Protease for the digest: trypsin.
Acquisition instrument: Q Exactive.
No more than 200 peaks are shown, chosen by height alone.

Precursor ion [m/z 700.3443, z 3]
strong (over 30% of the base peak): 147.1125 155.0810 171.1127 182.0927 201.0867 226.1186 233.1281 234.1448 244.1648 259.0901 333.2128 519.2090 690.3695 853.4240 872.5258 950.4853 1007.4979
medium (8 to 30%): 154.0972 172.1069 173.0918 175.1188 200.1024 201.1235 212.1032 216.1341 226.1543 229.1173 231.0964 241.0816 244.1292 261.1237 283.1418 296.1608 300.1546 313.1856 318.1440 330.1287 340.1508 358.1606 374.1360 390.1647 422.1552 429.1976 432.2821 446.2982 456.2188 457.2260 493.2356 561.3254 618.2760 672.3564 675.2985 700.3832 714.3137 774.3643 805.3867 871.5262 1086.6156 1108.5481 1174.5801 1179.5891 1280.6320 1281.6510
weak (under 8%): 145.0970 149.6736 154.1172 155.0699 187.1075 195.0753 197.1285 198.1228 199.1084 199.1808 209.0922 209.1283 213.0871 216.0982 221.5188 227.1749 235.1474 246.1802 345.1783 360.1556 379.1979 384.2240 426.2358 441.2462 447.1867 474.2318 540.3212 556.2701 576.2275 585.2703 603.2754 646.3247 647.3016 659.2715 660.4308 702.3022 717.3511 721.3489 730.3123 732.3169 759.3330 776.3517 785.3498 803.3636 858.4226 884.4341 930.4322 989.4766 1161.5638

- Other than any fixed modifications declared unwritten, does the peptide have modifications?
  Nope.

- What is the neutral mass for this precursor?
  (m/z − 1.00728) × 3 = 2098.011 Da.

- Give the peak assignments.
  147.1125 (y1); 234.1448 (y2); 333.2128 (y3); 432.2821 (y4); 561.3254 (y5); 690.3695 (y6); 853.4240 (y7); 950.4853 (y8); 1007.4979 (y9); 1108.5481 (y10); 1179.5891 (y11); 1280.6320 (y12); 171.1127 (b2); 300.1546 (b3); 429.1976 (b4); 216.1341 (y2-H2O); 672.3564 (y6-H2O); 1161.5638 (y11-H2O); 318.1440 (int. GPY); 330.1287 (int. AEE); 340.1508 (int. EEV-H2O); 345.1783 (int. DKT); 358.1606 (int. EEV); 390.1647 (int. PYE); 422.1552 (int. YEE); 447.1867 (int. GPYE); 457.2260 (int. EEVV); 519.2090 (int. PYEE); 618.2760 (int. PYEEV); 235.1474 (y2+i)

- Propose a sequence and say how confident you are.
  VAEEFDKTATGPYEEVVSK - 99%
Apparently also in the isolation window: QAITNPNTIISVK, charge 2, m/z 699.90; its peaks: 200.1024 (b2); 246.1802 (y2); 313.1856 (b3); 446.2982 (y4); 660.4308 (y6); 871.5262 (y8); 1086.6156 (y10)